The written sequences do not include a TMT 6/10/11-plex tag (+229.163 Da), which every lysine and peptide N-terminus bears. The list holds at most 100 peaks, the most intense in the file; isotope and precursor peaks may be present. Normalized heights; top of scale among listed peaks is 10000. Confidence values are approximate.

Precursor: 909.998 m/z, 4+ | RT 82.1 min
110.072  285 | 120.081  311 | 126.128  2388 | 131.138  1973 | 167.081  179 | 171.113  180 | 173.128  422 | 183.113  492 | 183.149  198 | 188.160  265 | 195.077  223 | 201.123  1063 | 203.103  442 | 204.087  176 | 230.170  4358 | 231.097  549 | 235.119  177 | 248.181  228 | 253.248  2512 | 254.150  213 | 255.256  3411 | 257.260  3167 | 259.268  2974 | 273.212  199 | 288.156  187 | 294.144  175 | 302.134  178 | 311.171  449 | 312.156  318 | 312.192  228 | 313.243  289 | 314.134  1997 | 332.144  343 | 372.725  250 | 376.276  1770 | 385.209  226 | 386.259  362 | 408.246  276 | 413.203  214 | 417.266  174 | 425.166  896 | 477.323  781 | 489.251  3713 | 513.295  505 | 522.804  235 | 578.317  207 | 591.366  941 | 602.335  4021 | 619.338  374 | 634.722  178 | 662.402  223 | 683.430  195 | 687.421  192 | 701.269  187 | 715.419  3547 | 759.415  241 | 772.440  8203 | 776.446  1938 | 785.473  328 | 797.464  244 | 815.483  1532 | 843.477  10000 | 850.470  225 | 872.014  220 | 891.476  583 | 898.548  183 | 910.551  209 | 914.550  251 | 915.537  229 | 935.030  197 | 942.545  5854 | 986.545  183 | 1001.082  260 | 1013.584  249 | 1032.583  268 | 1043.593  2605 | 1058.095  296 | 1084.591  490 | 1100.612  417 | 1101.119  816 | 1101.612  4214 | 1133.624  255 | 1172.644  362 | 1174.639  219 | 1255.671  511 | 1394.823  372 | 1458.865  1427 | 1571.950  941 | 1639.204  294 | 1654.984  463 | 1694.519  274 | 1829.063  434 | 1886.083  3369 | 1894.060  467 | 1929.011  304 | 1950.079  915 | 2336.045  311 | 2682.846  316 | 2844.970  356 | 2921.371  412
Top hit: GSDILGAVTETVSDIGSSM[+15.9949]IKPIDNANTK
Posterior probability: 99%
Mods: oxidation on M19 | Formula: C147[13C]12H269N36[15N]3O54S | Theoretical neutral mass: 3635.9536 Da | Share of listed intensity explained: 73% | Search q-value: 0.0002 | Neutral mass: 3635.963 Da
Peak identities: tag reporter = 126.128, tag reporter = 131.138, int(LG) = 171.113, int(VT-CO) = 173.128, int(VT-H2O) = 183.113, int(VT) = 201.123, int(TE-CO) = 203.103, tag ion = 230.170, int(TE) = 231.097, int(TVS) = 288.156, int(VSD) = 302.134, int(TET-H2O) = 314.134, int(TET) = 332.144, y1 = 376.276, y2 = 477.323, b3 = 489.251, y3 = 591.366, b4 = 602.335, y4 = 662.402, int(KPID) = 683.430, a5 = 687.421, b5 = 715.419, y5-NH3 = 759.415, b6 = 772.440, y5 = 776.446, a7 = 815.483, b7 = 843.477, y6 = 891.476, a8 = 914.550, b8 = 942.545, y7-H2O = 986.545, b9 = 1043.593, y8-NH3 = 1084.591, y8 = 1101.612, b10 = 1172.644, b11-H2O = 1255.671, y9 = 1458.865, y10 = 1571.950, y11-CH4SO = 1654.984, y13-CH4SO = 1829.063, y14-CH4SO = 1886.083, y14 = 1950.079

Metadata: Sample origin: Lathyrus oleraceus subsp. oleraceus. Experimental condition: material: seed protein isolate. The protein sample was treated with trypsin for digestion. Instrument = Q Exactive.